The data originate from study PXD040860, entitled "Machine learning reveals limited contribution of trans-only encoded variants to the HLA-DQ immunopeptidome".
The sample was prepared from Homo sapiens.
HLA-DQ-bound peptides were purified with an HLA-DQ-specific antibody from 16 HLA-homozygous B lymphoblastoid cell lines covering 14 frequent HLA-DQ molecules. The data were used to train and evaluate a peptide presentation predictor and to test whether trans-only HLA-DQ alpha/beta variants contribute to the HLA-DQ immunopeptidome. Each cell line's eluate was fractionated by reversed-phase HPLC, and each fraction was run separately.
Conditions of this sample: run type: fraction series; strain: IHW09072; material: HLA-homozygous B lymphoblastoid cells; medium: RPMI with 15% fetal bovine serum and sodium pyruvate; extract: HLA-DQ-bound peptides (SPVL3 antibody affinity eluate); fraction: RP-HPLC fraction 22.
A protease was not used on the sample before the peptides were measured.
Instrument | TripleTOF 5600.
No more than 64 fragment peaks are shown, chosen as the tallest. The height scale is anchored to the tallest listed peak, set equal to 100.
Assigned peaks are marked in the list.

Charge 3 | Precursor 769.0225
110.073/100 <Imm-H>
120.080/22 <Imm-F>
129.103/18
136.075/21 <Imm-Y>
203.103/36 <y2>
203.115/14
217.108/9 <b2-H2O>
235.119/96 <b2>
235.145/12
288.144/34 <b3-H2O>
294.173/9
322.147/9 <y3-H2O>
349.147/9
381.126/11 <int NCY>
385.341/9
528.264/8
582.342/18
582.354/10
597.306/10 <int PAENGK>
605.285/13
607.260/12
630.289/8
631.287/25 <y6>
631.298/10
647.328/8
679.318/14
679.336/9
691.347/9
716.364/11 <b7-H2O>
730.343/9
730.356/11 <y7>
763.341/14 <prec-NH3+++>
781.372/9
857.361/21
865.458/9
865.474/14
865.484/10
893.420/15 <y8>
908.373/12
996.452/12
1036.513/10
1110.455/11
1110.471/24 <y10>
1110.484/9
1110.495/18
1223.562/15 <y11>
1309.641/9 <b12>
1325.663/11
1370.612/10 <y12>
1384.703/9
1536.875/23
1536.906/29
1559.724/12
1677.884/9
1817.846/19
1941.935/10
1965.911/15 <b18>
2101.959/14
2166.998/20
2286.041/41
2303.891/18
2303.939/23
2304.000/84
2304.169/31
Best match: HPAENGKSNFLNCYVSGFHPS, 0.99
Formula: C102H145N29O31S
Intensity explained: 42%
From protein: Beta-2-microglobulin (B2M, P61769)
Protein's organism: Homo sapiens
Measured neutral mass: 2304.046 Da
Order taken from the database: H1-P2, A3-N9, S16-F18, P20-S21